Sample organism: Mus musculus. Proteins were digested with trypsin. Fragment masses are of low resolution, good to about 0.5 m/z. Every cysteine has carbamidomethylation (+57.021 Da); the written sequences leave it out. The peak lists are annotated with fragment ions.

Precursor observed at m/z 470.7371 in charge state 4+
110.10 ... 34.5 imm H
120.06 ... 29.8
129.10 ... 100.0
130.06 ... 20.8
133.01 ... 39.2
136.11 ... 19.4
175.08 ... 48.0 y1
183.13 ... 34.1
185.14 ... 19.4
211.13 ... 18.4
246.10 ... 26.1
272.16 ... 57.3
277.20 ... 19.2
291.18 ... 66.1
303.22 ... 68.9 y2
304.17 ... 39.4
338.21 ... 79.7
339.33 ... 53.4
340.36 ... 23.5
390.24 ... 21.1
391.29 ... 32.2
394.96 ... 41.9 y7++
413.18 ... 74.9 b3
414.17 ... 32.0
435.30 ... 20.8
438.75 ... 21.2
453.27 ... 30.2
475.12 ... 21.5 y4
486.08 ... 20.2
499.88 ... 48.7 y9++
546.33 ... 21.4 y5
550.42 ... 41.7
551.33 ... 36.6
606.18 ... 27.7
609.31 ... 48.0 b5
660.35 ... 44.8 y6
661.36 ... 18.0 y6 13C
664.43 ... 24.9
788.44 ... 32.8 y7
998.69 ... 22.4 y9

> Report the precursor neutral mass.
With 1.00728 as the proton mass, (m/z − 1.00728) × 4 = 1878.919 Da.

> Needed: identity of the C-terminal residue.
R (arginine).

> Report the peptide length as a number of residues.
Residue count: 16.

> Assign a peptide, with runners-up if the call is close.
HDCPVCLPLKNAGDKR 99%